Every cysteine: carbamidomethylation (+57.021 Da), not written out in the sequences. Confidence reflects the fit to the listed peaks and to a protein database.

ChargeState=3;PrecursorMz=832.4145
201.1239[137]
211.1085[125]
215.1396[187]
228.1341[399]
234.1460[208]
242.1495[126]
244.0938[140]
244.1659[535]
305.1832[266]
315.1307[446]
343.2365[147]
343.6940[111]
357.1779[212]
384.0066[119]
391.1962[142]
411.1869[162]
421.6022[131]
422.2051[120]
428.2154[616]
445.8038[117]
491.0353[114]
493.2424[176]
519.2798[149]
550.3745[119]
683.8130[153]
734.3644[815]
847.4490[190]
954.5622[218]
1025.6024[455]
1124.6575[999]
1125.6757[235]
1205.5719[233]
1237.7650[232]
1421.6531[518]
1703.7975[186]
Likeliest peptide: EIQSAFVSVLSENDELSQDVASK
Match confidence: probable, 90%
Not ruled out: -
Modifications: none | Elemental formula: C106H171N27O42 | Calculated mass: 2494.2075 Da | Mass error: +5.7 ppm | Matched intensity: 30% | Bonds covered: 7 of 22 | Observed mass: 2494.222 Da | Residues whose order the peaks leave open: E1-L10, S11-E12, N13-E15, S17-Q18, D19-V20, S22-K23
Fragment annotation:
- a2, 215.1396
- y2, 234.1460
- y3, 305.1832
- y5, 519.2798
- y7, 734.3644
- y8, 847.4490
- y11, 1205.5719
- y13, 1421.6531
- y16-NH3, 1703.7975

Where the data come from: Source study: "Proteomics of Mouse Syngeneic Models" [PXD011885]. Species: Mus musculus. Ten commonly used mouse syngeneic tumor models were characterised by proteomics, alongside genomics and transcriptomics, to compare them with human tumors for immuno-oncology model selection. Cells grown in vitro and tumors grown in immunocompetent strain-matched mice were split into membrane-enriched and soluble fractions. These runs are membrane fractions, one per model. Sample details: strain: EL4; tumor type: T cell lymphoma; extract: membrane-enriched fraction. Proteins were digested with trypsin. The instrument was Q Exactive, and the fragmentation method was HCD.